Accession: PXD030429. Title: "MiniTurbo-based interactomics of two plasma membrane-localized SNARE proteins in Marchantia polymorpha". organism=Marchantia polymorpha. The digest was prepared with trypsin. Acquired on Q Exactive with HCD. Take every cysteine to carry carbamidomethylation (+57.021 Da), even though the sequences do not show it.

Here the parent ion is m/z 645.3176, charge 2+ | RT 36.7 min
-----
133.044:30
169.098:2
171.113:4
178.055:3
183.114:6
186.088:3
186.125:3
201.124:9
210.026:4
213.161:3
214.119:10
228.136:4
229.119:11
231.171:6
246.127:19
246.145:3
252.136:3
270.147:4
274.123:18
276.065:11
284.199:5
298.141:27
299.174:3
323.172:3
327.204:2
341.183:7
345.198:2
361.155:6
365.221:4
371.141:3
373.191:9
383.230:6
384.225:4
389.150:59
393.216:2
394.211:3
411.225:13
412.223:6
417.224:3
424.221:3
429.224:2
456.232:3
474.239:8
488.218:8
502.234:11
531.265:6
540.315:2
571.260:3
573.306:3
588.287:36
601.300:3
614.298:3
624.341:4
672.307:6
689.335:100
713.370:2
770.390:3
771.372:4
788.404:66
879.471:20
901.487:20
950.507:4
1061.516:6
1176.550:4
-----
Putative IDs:
  LDCLVTGNRGQG (0.99)
Mods: only the fixed ones
Formula: C51H88N18O19S
Bond coverage: 8 of 11
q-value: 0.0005
Protein: UspA domain-containing protein (AXG93_3817s1360, A0A176W1T9)
Species: Marchantia polymorpha
Order not shown by the fragments: R9-G12
Marked peaks: 133.044: imm. C(cam); 186.088: y2-H2O+; 201.124: a2+; 213.161: LV internal; 229.119: b2+; 246.127: CL-CO internal; 274.123: CL internal; 276.065: DC internal; 361.155: a3+; 371.141: b3-H2O+; 373.191: CLV internal; 389.150: b3+; 417.224: y4+; 429.224: TGNR internal; 456.232: NRGQ internal; 474.239: a4+; 488.218: DCLV internal; 502.234: b4+; 531.265: y5+; 571.260: y6-NH3+; 573.306: a5+; 588.287: y6+; 601.300: b5+; 672.307: y7-NH3+; 689.335: y7+; 770.390: y8-H2O+; 771.372: y8-NH3+; 788.404: y8+; 901.487: y9+; 1061.516: y10+; 1176.550: y11+